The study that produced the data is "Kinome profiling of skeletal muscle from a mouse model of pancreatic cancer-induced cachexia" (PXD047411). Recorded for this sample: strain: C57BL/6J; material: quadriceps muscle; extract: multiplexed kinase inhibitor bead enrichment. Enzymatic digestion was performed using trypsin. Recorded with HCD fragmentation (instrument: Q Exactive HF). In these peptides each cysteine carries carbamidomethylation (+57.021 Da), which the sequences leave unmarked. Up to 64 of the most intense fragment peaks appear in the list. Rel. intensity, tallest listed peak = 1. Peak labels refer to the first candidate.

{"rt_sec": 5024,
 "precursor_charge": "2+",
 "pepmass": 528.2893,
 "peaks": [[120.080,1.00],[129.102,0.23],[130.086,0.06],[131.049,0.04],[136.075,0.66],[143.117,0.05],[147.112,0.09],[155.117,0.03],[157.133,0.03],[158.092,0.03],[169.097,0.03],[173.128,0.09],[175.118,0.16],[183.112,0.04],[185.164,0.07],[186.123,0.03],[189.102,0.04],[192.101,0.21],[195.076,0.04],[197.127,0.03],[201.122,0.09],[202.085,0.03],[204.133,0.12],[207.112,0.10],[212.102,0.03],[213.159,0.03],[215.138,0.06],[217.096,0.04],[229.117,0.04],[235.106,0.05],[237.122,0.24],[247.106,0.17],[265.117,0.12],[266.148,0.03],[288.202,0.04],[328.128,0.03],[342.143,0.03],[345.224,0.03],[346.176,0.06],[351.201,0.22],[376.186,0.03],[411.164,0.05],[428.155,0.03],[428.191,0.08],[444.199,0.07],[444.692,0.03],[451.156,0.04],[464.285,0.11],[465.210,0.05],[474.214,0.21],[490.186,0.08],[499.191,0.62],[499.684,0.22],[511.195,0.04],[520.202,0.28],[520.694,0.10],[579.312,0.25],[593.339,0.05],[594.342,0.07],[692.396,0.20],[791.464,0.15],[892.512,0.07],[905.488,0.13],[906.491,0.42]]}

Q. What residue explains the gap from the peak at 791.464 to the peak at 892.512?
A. Spacing 101.048 -> threonine (T), residue mass 101.048.

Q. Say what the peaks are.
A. 147.112 is y1 +K, 204.133 is y2 +G, 351.201 is y3 +F, 464.285 is y4 +L, 579.312 is y5 +N[+0.9840], 692.396 is y6 +I, 791.464 is y7 +V, 892.512 is y8 +T, 265.117 is b2 +YT, 129.102 is y1-H2O, 130.086 is y1-NH3, 186.123 is y2-H2O, 247.106 is b2-H2O, 346.176 is b3-H2O, 237.122 is a2, 173.128 is internal TV-CO, 183.112 is internal TV-H2O, 185.164 is internal VI-CO, 201.122 is internal TV, 213.159 is internal VI, 229.117 is internal IN[+0.9840], 376.186 is internal N[+0.9840]LF, 120.080 is imm. F, 136.075 is imm. Y

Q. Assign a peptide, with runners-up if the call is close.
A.
  YTVIN[+0.9840]LFGK: 99%